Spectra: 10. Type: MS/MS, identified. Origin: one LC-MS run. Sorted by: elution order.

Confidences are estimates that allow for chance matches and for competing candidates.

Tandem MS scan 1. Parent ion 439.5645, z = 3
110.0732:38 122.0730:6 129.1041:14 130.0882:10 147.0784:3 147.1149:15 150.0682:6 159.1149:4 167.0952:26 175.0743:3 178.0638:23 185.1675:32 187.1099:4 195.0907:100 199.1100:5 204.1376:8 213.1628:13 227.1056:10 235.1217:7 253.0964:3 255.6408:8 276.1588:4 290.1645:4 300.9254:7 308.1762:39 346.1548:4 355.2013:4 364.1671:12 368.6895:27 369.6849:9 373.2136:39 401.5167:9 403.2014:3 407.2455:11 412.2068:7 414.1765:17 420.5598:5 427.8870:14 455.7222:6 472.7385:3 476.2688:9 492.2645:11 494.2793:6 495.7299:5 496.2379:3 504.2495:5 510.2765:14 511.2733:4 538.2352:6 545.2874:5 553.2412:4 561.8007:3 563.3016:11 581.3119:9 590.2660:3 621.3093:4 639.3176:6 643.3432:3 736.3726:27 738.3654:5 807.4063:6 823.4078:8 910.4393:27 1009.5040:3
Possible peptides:
#1 GHLVSSPEHPEK [99%]
Molecular formula: C57H89N17O19 | Calculated monoisotopic mass: 1315.6521 Da
Labelled peaks:
110.0732 38 immonium H
122.0730 6 unknown
129.1041 14 y1-H2O
130.0882 10 y1-NH3
147.0784 3 SS-CO internal
147.1149 15 y1
150.0682 6 unknown
159.1149 4 unknown
167.0952 26 a2
175.0743 3 SS internal
178.0638 23 unknown
185.1675 32 LV-CO internal
187.1099 4 y3(2+)
195.0907 100 b2
199.1100 5 PE-CO internal
204.1376 8 unknown
213.1628 13 LV internal
227.1056 10 PE internal
235.1217 7 HP internal
253.0964 3 unknown
255.6408 8 y4(2+)
276.1588 4 y2
290.1645 4 b3-H2O
300.9254 7 unknown
308.1762 39 b3
346.1548 4 PEH-H2O internal
355.2013 4 y3-H2O
364.1671 12 PEH internal
368.6895 27 y6(2+)
369.6849 9 unknown
373.2136 39 y3
401.5167 9 unknown
403.2014 3 y7-H2O(2+)
407.2455 11 b4
412.2068 7 y7(2+)
414.1765 17 unknown
420.5598 5 y11(3+)
427.8870 14 unknown
455.7222 6 y8(2+)
472.7385 3 b9(2+)
476.2688 9 b5-H2O
492.2645 11 y4-H2O
494.2793 6 b5
495.7299 5 unknown
496.2379 3 unknown
504.2495 5 unknown
510.2765 14 y4
511.2733 4 unknown
538.2352 6 unknown
545.2874 5 unknown
553.2412 4 unknown
561.8007 3 y10(2+)
563.3016 11 b6-H2O
581.3119 9 b6
590.2660 3 PEHPE internal
621.3093 4 y5-H2O
639.3176 6 y5
643.3432 3 unknown
736.3726 27 y6
738.3654 5 unknown
807.4063 6 b8
823.4078 8 y7
910.4393 27 y8
1009.5040 3 y9

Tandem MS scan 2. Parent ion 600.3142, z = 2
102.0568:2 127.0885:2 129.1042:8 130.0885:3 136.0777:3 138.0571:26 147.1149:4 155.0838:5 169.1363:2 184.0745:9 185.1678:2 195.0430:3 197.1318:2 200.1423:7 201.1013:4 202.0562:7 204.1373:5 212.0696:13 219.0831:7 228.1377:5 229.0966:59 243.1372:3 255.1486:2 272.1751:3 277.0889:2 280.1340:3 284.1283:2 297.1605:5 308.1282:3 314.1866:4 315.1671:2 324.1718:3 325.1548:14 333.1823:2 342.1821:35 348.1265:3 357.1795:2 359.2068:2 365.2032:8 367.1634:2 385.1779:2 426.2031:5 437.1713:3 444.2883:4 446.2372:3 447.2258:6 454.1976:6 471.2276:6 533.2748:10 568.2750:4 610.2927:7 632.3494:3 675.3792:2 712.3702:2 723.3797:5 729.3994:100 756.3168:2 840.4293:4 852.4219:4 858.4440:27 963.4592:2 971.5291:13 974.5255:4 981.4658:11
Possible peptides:
#1 NNLEPVSSSPR [99%]
Molecular formula: C49H82N16O19 | Calculated monoisotopic mass: 1198.5942 Da | Source protein: Cell envelope-related function transcriptional attenuator common domain-containing protein (CKN69_00300, A0A5F0MH90)
Labelled peaks:
102.0568 2 immonium E
127.0885 2 unknown
129.1042 8 unknown
130.0885 3 unknown
136.0777 3 unknown
138.0571 26 unknown
147.1149 4 unknown
155.0838 5 unknown
169.1363 2 PV-CO internal
184.0745 9 unknown
185.1678 2 unknown
195.0430 3 unknown
197.1318 2 PV internal
200.1423 7 NL-CO internal
201.1013 4 a2
202.0562 7 unknown
204.1373 5 unknown
212.0696 13 b2-NH3
219.0831 7 unknown
228.1377 5 NL internal
229.0966 59 b2
243.1372 3 LE internal
255.1486 2 y2-NH3
272.1751 3 y2
277.0889 2 unknown
280.1340 3 unknown
284.1283 2 unknown
297.1605 5 unknown
308.1282 3 unknown
314.1866 4 a3
315.1671 2 unknown
324.1718 3 b3-H2O
325.1548 14 b3-NH3
333.1823 2 unknown
342.1821 35 b3
348.1265 3 unknown
357.1795 2 NLE internal
359.2068 2 y3
365.2032 8 y7(2+)
367.1634 2 unknown
385.1779 2 unknown
426.2031 5 unknown
437.1713 3 unknown
444.2883 4 unknown
446.2372 3 y4
447.2258 6 unknown
454.1976 6 b4-NH3
471.2276 6 b4
533.2748 10 y5
568.2750 4 b5
610.2927 7 unknown
632.3494 3 y6
675.3792 2 unknown
712.3702 2 y7-NH3
723.3797 5 unknown
729.3994 100 y7
756.3168 2 unknown
840.4293 4 y8-H2O
852.4219 4 unknown
858.4440 27 y8
963.4592 2 unknown
971.5291 13 y9
974.5255 4 unknown
981.4658 11 unknown
Probable co-eluting peptide: AM(ox)EELYNEGK, 2+, precursor 600.28. Ions: y1 147.1149, y2 204.1373, b2 219.0831, y3 333.1823, b3 348.1265, y4 447.2258, y5 610.2927, y6 723.3797, y7 852.4219, y8 981.4658

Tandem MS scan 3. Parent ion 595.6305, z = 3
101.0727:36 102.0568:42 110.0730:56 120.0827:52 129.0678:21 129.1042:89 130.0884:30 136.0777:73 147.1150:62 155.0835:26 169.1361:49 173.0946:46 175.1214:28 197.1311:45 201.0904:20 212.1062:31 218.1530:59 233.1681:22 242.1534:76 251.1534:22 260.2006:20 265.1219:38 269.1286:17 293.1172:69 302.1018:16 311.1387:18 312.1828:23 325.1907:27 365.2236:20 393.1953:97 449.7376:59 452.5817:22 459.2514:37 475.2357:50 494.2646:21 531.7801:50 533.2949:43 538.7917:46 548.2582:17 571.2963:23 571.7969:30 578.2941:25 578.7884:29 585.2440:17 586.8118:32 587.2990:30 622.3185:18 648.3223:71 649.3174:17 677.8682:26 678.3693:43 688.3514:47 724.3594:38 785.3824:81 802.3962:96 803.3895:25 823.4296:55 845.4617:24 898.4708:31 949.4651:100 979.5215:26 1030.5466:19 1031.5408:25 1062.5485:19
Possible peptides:
#1 EAGALHQLNDNYFHR [90%]
Molecular formula: C78H113N25O24 | Calculated monoisotopic mass: 1783.8390 Da
Labelled peaks:
101.0727 36 immonium Q
102.0568 42 a1
110.0730 56 immonium H
120.0827 52 immonium F
129.0678 21 unknown
129.1042 89 unknown
130.0884 30 unknown
136.0777 73 immonium Y
147.1150 62 unknown
155.0835 26 unknown
169.1361 49 unknown
173.0946 46 a2
175.1214 28 y1
197.1311 45 unknown
201.0904 20 b2
212.1062 31 unknown
218.1530 59 unknown
233.1681 22 unknown
242.1534 76 unknown
251.1534 22 unknown
260.2006 20 unknown
265.1219 38 unknown
269.1286 17 unknown
293.1172 69 unknown
302.1018 16 unknown
311.1387 18 b4-H2O
312.1828 23 y2
325.1907 27 unknown
365.2236 20 unknown
393.1953 97 unknown
449.7376 59 unknown
452.5817 22 unknown
459.2514 37 y3
475.2357 50 unknown
494.2646 21 unknown
531.7801 50 unknown
533.2949 43 unknown
538.7917 46 unknown
548.2582 17 unknown
571.2963 23 unknown
571.7969 30 unknown
578.2941 25 unknown
578.7884 29 unknown
585.2440 17 unknown
586.8118 32 unknown
587.2990 30 unknown
622.3185 18 y4
648.3223 71 unknown
649.3174 17 unknown
677.8682 26 unknown
678.3693 43 unknown
688.3514 47 unknown
724.3594 38 unknown
785.3824 81 unknown
802.3962 96 unknown
803.3895 25 unknown
823.4296 55 unknown
845.4617 24 unknown
898.4708 31 unknown
949.4651 100 unknown
979.5215 26 unknown
1030.5466 19 unknown
1031.5408 25 unknown
1062.5485 19 unknown

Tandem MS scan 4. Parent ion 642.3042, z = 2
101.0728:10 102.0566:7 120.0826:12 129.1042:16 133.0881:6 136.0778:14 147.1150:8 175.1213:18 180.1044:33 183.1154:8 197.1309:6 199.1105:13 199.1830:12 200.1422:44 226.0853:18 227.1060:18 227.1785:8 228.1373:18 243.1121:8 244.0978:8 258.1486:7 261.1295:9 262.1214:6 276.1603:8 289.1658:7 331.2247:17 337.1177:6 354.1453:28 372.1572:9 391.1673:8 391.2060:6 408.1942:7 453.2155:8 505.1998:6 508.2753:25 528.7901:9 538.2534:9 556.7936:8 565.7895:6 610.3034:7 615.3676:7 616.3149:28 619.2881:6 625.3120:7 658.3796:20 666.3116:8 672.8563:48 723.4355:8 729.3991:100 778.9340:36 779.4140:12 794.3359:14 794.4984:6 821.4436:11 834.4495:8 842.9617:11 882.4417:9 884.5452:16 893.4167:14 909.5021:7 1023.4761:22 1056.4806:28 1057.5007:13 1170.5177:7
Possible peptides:
#1 IM(ox)DEIQFDEK [90%]
Molecular formula: C55H86N12O21S | Calculated monoisotopic mass: 1282.5751 Da | Source protein: ABC transporter permease (CKN69_11395, A0A2R8A0Z6)
Labelled peaks:
101.0728 10 immonium Q
102.0566 7 immonium E
120.0826 12 immonium F
129.1042 16 y1-H2O
133.0881 6 unknown
136.0778 14 unknown
147.1150 8 y1
175.1213 18 unknown
180.1044 33 unknown
183.1154 8 unknown
197.1309 6 b2-CH4SO
199.1105 13 unknown
199.1830 12 unknown
200.1422 44 unknown
226.0853 18 unknown
227.1060 18 unknown
227.1785 8 unknown
228.1373 18 unknown
243.1121 8 b2-H2O
244.0978 8 unknown
258.1486 7 y2-H2O
261.1295 9 b2
262.1214 6 unknown
276.1603 8 y2
289.1658 7 unknown
331.2247 17 unknown
337.1177 6 unknown
354.1453 28 unknown
372.1572 9 unknown
391.1673 8 unknown
391.2060 6 unknown
408.1942 7 unknown
453.2155 8 unknown
505.1998 6 b4
508.2753 25 unknown
528.7901 9 unknown
538.2534 9 y4
556.7936 8 unknown
565.7895 6 unknown
610.3034 7 precursor-CH4SO(2+)
615.3676 7 unknown
616.3149 28 unknown
619.2881 6 unknown
625.3120 7 unknown
658.3796 20 unknown
666.3116 8 y5
672.8563 48 unknown
723.4355 8 unknown
729.3991 100 unknown
778.9340 36 unknown
779.4140 12 y6
794.3359 14 unknown
794.4984 6 unknown
821.4436 11 unknown
834.4495 8 unknown
842.9617 11 unknown
882.4417 9 unknown
884.5452 16 unknown
893.4167 14 b7
909.5021 7 unknown
1023.4761 22 y8
1056.4806 28 unknown
1057.5007 13 unknown
1170.5177 7 y9

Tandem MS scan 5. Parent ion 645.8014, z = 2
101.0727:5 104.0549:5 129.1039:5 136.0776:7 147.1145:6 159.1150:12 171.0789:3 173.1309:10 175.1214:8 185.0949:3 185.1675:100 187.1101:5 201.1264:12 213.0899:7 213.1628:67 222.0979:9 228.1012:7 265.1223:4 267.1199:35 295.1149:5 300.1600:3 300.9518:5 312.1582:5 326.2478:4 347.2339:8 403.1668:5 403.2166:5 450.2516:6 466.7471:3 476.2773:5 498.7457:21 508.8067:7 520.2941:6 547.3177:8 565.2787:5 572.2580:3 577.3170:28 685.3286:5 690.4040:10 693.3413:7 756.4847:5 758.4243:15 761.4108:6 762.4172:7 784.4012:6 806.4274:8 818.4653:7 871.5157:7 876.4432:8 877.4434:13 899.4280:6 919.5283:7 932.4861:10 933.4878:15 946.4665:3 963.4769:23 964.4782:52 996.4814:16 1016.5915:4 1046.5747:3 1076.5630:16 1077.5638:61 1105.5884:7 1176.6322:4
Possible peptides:
#1 MYPDVLM(ox)YDK [90%]
Molecular formula: C58H87N11O18S2 | Calculated monoisotopic mass: 1289.5672 Da
Labelled peaks:
101.0727 5 unknown
104.0549 5 immonium M
129.1039 5 y1-H2O
136.0776 7 immonium Y
147.1145 6 y1
159.1150 12 unknown
171.0789 3 unknown
173.1309 10 unknown
175.1214 8 unknown
185.0949 3 unknown
185.1675 100 unknown
187.1101 5 unknown
201.1264 12 unknown
213.0899 7 unknown
213.1628 67 unknown
222.0979 9 unknown
228.1012 7 unknown
265.1223 4 unknown
267.1199 35 a2
295.1149 5 b2
300.1600 3 unknown
300.9518 5 unknown
312.1582 5 unknown
326.2478 4 unknown
347.2339 8 unknown
403.1668 5 unknown
403.2166 5 unknown
450.2516 6 unknown
466.7471 3 y8-CH4SO(2+)
476.2773 5 unknown
498.7457 21 y8(2+)
508.8067 7 unknown
520.2941 6 unknown
547.3177 8 unknown
565.2787 5 unknown
572.2580 3 unknown
577.3170 28 unknown
685.3286 5 y5
690.4040 10 unknown
693.3413 7 unknown
756.4847 5 unknown
758.4243 15 unknown
761.4108 6 unknown
762.4172 7 unknown
784.4012 6 y6
806.4274 8 unknown
818.4653 7 unknown
871.5157 7 unknown
876.4432 8 unknown
877.4434 13 unknown
899.4280 6 y7
919.5283 7 unknown
932.4861 10 y8-CH4SO
933.4878 15 unknown
946.4665 3 unknown
963.4769 23 unknown
964.4782 52 unknown
996.4814 16 y8
1016.5915 4 unknown
1046.5747 3 unknown
1076.5630 16 unknown
1077.5638 61 unknown
1105.5884 7 unknown
1176.6322 4 unknown
Probable co-eluting peptide: LVISDDVAETVK, 2+, precursor 644.86. Ions: b2 213.1628, b3 326.2478, y3 347.2339, y4 476.2773, y5 547.3177, y7 761.4108, y8 876.4432, y9 963.4769, y10 1076.5630

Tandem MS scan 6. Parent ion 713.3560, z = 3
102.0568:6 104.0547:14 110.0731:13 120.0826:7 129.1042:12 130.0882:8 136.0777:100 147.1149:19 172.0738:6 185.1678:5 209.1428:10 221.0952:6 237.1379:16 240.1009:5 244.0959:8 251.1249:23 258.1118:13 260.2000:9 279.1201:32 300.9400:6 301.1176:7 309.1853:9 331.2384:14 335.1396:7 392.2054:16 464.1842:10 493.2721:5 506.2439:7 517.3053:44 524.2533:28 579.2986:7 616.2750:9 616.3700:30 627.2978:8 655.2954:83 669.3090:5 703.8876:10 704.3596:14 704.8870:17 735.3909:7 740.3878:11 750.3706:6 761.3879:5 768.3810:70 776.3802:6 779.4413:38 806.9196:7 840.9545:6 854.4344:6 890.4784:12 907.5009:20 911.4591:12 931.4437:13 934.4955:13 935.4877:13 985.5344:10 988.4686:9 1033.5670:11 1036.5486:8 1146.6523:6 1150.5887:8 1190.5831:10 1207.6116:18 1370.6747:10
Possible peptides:
#1 HVDTAMIYGNEQYVGEALK [99%]
Molecular formula: C94H144N24O31S | Calculated monoisotopic mass: 2137.0150 Da
Labelled peaks:
102.0568 6 immonium E
104.0547 14 immonium M
110.0731 13 immonium H
120.0826 7 unknown
129.1042 12 y1-H2O
130.0882 8 y1-NH3
136.0777 100 immonium Y
147.1149 19 y1
172.0738 6 GN internal
185.1678 5 unknown
209.1428 10 a2
221.0952 6 YG internal
237.1379 16 b2
240.1009 5 EQ-H2O internal
244.0959 8 NE internal
251.1249 23 unknown
258.1118 13 EQ internal
260.2000 9 y2
279.1201 32 unknown
300.9400 6 unknown
301.1176 7 GNE internal
309.1853 9 unknown
331.2384 14 y3
335.1396 7 YGN internal
392.2054 16 unknown
464.1842 10 YGNE internal
493.2721 5 unknown
506.2439 7 b5-H2O
517.3053 44 y5
524.2533 28 b5
579.2986 7 unknown
616.2750 9 unknown
616.3700 30 y6
627.2978 8 a6
655.2954 83 b6
669.3090 5 unknown
703.8876 10 unknown
704.3596 14 unknown
704.8870 17 unknown
735.3909 7 unknown
740.3878 11 a7
750.3706 6 b7-H2O
761.3879 5 unknown
768.3810 70 b7
776.3802 6 unknown
779.4413 38 y7
806.9196 7 unknown
840.9545 6 unknown
854.4344 6 unknown
890.4784 12 y8-NH3
907.5009 20 y8
911.4591 12 unknown
931.4437 13 b8
934.4955 13 unknown
935.4877 13 unknown
985.5344 10 unknown
988.4686 9 b9
1033.5670 11 unknown
1036.5486 8 y9
1146.6523 6 unknown
1150.5887 8 y10
1190.5831 10 y11-NH3
1207.6116 18 y11
1370.6747 10 y12
Probable co-eluting peptide: MFIVTNTIQTEK, 2+, precursor 712.89. Ions: b2 279.1201, b3 392.2054, y8 934.4955, y9 1033.5670, y10 1146.6523

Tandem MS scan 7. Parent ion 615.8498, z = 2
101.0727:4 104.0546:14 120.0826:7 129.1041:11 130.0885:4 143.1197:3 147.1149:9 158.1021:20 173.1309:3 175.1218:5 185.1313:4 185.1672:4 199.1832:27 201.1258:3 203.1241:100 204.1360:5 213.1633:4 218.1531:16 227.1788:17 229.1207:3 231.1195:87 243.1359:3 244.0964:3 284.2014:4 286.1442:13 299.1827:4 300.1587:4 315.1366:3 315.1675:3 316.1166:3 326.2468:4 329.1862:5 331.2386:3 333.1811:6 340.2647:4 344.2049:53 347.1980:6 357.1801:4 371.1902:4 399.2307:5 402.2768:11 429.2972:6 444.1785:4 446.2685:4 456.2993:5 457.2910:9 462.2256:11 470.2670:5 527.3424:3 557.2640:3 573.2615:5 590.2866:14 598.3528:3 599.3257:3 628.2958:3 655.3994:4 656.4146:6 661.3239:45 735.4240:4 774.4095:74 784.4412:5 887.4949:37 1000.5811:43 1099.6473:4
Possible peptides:
#1 MVLILAQDEAK [99%]
Molecular formula: C54H95N13O17S | Calculated monoisotopic mass: 1229.6690 Da
Labelled peaks:
101.0727 4 immonium Q
104.0546 14 immonium M
120.0826 7 unknown
129.1041 11 y1-H2O
130.0885 4 y1-NH3
143.1197 3 unknown
147.1149 9 y1
158.1021 20 unknown
173.1309 3 unknown
175.1218 5 unknown
185.1313 4 LA internal
185.1672 4 VL-CO internal
199.1832 27 LI-CO internal
201.1258 3 y2-NH3
203.1241 100 a2
204.1360 5 unknown
213.1633 4 VL internal
218.1531 16 y2
227.1788 17 LI internal
229.1207 3 unknown
231.1195 87 b2
243.1359 3 unknown
244.0964 3 QD internal
284.2014 4 unknown
286.1442 13 unknown
299.1827 4 unknown
300.1587 4 unknown
315.1366 3 AQD internal
315.1675 3 unknown
316.1166 3 DEA internal
326.2468 4 VLI internal
329.1862 5 y3-H2O
331.2386 3 unknown
333.1811 6 unknown
340.2647 4 LIL internal
344.2049 53 b3
347.1980 6 y3
357.1801 4 unknown
371.1902 4 unknown
399.2307 5 unknown
402.2768 11 unknown
429.2972 6 a4
444.1785 4 AQDE internal
446.2685 4 unknown
456.2993 5 unknown
457.2910 9 b4
462.2256 11 y4
470.2670 5 unknown
527.3424 3 unknown
557.2640 3 unknown
573.2615 5 y5-NH3
590.2866 14 y5
598.3528 3 unknown
599.3257 3 unknown
628.2958 3 unknown
655.3994 4 unknown
656.4146 6 unknown
661.3239 45 y6
735.4240 4 unknown
774.4095 74 y7
784.4412 5 unknown
887.4949 37 y8
1000.5811 43 y9
1099.6473 4 y10

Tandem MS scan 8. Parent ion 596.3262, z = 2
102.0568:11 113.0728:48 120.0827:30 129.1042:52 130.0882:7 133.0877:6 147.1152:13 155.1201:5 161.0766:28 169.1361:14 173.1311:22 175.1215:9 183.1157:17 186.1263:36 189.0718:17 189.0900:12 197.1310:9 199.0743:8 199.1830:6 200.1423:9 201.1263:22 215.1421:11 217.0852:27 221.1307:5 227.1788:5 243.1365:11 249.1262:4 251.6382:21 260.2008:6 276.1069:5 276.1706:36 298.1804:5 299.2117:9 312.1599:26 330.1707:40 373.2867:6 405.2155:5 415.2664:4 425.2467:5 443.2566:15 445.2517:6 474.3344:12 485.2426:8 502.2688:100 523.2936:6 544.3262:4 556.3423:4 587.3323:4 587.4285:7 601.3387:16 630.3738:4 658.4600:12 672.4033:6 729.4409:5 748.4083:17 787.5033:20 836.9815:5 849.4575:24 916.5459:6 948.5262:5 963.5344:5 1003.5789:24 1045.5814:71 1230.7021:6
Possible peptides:
#1 GMSEEALTLIK [90%]
Molecular formula: C51H90N12O18S | Calculated monoisotopic mass: 1190.6217 Da | Source protein: SorC family transcriptional regulator (CKN69_00540, A0A2R7ZY99)
Labelled peaks:
102.0568 11 immonium E
113.0728 48 unknown
120.0827 30 unknown
129.1042 52 y1-H2O
130.0882 7 y1-NH3
133.0877 6 unknown
147.1152 13 y1
155.1201 5 unknown
161.0766 28 a2
169.1361 14 unknown
173.1311 22 unknown
175.1215 9 unknown
183.1157 17 unknown
186.1263 36 unknown
189.0718 17 b2
189.0900 12 unknown
197.1310 9 unknown
199.0743 8 unknown
199.1830 6 unknown
200.1423 9 unknown
201.1263 22 unknown
215.1421 11 unknown
217.0852 27 unknown
221.1307 5 unknown
227.1788 5 unknown
243.1365 11 unknown
249.1262 4 unknown
251.6382 21 unknown
260.2008 6 y2
276.1069 5 b3
276.1706 36 unknown
298.1804 5 unknown
299.2117 9 unknown
312.1599 26 unknown
330.1707 40 unknown
373.2867 6 y3
405.2155 5 unknown
415.2664 4 unknown
425.2467 5 unknown
443.2566 15 unknown
445.2517 6 unknown
474.3344 12 y4
485.2426 8 unknown
502.2688 100 unknown
523.2936 6 unknown
544.3262 4 unknown
556.3423 4 unknown
587.3323 4 unknown
587.4285 7 unknown
601.3387 16 unknown
630.3738 4 unknown
658.4600 12 y6
672.4033 6 unknown
729.4409 5 unknown
748.4083 17 unknown
787.5033 20 y7
836.9815 5 unknown
849.4575 24 unknown
916.5459 6 y8
948.5262 5 unknown
963.5344 5 unknown
1003.5789 24 y9
1045.5814 71 unknown
1230.7021 6 unknown

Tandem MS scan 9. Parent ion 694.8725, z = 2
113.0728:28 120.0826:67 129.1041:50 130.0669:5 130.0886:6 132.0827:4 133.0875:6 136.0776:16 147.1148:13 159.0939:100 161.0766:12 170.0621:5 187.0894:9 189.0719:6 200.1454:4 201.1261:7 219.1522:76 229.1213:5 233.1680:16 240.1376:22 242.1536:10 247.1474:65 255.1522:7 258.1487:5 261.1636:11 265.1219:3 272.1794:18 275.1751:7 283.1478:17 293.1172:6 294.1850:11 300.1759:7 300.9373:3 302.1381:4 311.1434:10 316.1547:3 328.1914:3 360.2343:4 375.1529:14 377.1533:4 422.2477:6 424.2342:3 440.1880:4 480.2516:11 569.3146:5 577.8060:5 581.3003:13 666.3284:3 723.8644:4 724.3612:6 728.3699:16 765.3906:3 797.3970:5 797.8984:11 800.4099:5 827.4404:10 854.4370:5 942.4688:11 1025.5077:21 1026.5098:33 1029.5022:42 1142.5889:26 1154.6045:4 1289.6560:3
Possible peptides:
#1 VFISDVFTGEFK [90%]
Molecular formula: C67H97N13O19 | Calculated monoisotopic mass: 1387.7024 Da | Source protein: GGDEF domain-containing protein (CKN69_00085, A0A7Z8D0U9)
Labelled peaks:
113.0728 28 unknown
120.0826 67 immonium F
129.1041 50 y1-H2O
130.0669 5 unknown
130.0886 6 y1-NH3
132.0827 4 unknown
133.0875 6 unknown
136.0776 16 unknown
147.1148 13 y1
159.0939 100 unknown
161.0766 12 unknown
170.0621 5 unknown
187.0894 9 unknown
189.0719 6 unknown
200.1454 4 unknown
201.1261 7 IS internal
219.1522 76 a2
229.1213 5 unknown
233.1680 16 FI-CO internal
240.1376 22 unknown
242.1536 10 unknown
247.1474 65 b2
255.1522 7 unknown
258.1487 5 unknown
261.1636 11 FI internal
265.1219 3 unknown
272.1794 18 unknown
275.1751 7 unknown
283.1478 17 unknown
293.1172 6 unknown
294.1850 11 y2
300.1759 7 unknown
300.9373 3 unknown
302.1381 4 SDV internal
311.1434 10 unknown
316.1547 3 ISD internal
328.1914 3 unknown
360.2343 4 b3
375.1529 14 unknown
377.1533 4 unknown
422.2477 6 unknown
424.2342 3 unknown
440.1880 4 unknown
480.2516 11 y4
569.3146 5 unknown
577.8060 5 unknown
581.3003 13 y5
666.3284 3 unknown
723.8644 4 unknown
724.3612 6 unknown
728.3699 16 y6
765.3906 3 unknown
797.3970 5 unknown
797.8984 11 unknown
800.4099 5 unknown
827.4404 10 y7
854.4370 5 unknown
942.4688 11 y8
1025.5077 21 unknown
1026.5098 33 unknown
1029.5022 42 y9
1142.5889 26 y10
1154.6045 4 unknown
1289.6560 3 y11
Probable co-eluting peptide: GMWLFYEKPETEFFGAK, 3+, precursor 694.01. Ions: b2 189.0719, y3 275.1751, b3 375.1529, y4 422.2477, y5 569.3146, y9 1025.5077

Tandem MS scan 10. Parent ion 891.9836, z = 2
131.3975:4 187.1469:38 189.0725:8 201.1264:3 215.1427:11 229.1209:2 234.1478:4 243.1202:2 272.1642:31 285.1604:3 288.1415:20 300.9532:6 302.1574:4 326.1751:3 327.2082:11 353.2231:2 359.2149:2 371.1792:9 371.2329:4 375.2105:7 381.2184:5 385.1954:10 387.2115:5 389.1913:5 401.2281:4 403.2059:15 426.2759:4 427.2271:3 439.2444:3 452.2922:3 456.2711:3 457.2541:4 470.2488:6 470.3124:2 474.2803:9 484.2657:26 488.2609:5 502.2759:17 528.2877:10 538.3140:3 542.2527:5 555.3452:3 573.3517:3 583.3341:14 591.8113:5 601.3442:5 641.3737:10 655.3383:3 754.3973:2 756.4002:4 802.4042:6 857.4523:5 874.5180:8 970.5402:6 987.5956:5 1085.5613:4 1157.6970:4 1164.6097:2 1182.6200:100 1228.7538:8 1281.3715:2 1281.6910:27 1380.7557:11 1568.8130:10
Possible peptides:
#1 TIGMVVPDITDLFFSK [99%]
Molecular formula: C83H131N17O24S | Calculated monoisotopic mass: 1781.9274 Da
Labelled peaks:
131.3975 4 unknown
187.1469 38 a2
189.0725 8 GM internal
201.1264 3 DI-CO internal
215.1427 11 b2
229.1209 2 DI internal
234.1478 4 y2
243.1202 2 unknown
272.1642 31 b3
285.1604 3 unknown
288.1415 20 GMV internal
300.9532 6 unknown
302.1574 4 IGM internal
326.1751 3 PDI internal
327.2082 11 unknown
353.2231 2 unknown
359.2149 2 unknown
371.1792 9 unknown
371.2329 4 unknown
375.2105 7 a4
381.2184 5 y3
385.1954 10 b4-H2O
387.2115 5 GMVV internal
389.1913 5 unknown
401.2281 4 IGMV internal
403.2059 15 b4
426.2759 4 unknown
427.2271 3 PDIT internal
439.2444 3 unknown
452.2922 3 unknown
456.2711 3 unknown
457.2541 4 unknown
470.2488 6 unknown
470.3124 2 unknown
474.2803 9 a5
484.2657 26 b5-H2O
488.2609 5 unknown
502.2759 17 b5
528.2877 10 y4
538.3140 3 unknown
542.2527 5 PDITD internal
555.3452 3 unknown
573.3517 3 a6
583.3341 14 b6-H2O
591.8113 5 y10(2+)
601.3442 5 b6
641.3737 10 y5
655.3383 3 PDITDL internal
754.3973 2 unknown
756.4002 4 y6
802.4042 6 unknown
857.4523 5 y7
874.5180 8 unknown
970.5402 6 y8
987.5956 5 unknown
1085.5613 4 y9
1157.6970 4 unknown
1164.6097 2 y10-H2O
1182.6200 100 y10
1228.7538 8 unknown
1281.3715 2 unknown
1281.6910 27 y11
1380.7557 11 y12
1568.8130 10 y14

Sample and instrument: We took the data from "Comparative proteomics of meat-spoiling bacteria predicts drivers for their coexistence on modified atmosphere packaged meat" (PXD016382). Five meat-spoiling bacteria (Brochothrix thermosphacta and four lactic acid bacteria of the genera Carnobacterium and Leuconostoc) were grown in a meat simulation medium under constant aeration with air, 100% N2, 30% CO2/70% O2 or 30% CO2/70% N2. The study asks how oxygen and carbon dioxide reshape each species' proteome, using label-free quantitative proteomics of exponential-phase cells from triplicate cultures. Experimental condition: material: bacterial cells; medium: meat simulation medium; time: exponential growth phase. Protease for the digest: trypsin. Fragmentation: HCD; instrument: Q Exactive HF-X.